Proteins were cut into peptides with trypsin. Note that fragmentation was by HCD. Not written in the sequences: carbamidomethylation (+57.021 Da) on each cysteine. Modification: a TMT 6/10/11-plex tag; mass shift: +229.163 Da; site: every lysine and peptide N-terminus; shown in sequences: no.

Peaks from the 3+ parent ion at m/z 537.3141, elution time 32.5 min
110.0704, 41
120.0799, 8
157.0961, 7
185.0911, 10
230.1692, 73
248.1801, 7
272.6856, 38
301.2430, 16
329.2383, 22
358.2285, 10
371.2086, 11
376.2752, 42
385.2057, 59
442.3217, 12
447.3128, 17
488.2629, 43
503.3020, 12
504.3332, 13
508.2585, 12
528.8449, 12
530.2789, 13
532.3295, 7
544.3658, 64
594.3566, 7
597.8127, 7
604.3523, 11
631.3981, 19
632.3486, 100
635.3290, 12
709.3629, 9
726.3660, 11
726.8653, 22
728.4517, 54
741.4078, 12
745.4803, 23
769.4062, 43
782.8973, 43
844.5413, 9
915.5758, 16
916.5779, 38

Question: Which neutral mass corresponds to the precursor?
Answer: 1608.920 Da, i.e. (m/z − 1.00728) × 3.

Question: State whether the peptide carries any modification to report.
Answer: None.

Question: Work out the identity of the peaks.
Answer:
376.2752 y1
447.3128 y2
544.3658 y3
272.6856 y3++
631.3981 y4
728.4517 y5
503.3020 b3
632.3486 b4
769.4062 b5
385.2057 b5++
604.3523 a4
741.4078 a5
157.0961 internal PS-CO
185.0911 internal PS
110.0704 imm(H)
230.1692 tag ion

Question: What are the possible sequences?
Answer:
* TATEHIPSPAK (firm, 99%)